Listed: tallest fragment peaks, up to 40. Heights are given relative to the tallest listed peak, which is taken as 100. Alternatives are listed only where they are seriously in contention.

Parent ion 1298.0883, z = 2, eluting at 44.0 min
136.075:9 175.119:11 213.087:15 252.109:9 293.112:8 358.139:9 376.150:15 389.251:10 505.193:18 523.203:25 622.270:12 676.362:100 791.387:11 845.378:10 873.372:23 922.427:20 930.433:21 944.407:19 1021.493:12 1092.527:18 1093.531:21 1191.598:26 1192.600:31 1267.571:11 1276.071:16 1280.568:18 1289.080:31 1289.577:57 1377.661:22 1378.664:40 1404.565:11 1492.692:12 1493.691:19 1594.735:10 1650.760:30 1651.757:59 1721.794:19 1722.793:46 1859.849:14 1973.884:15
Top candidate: no reliable match
Neutral mass: 2594.162 Da

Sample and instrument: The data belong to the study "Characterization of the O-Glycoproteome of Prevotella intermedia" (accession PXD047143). Organism: Prevotella intermedia ATCC 25611 = DSM 20706. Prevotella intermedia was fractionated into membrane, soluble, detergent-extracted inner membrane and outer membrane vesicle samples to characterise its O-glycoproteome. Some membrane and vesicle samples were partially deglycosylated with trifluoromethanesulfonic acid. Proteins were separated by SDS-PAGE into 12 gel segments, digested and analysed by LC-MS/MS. Conditions of this sample: strain: ATCC 25611. The digest was prepared with trypsin. Acquisition instrument: Orbitrap Fusion Lumos.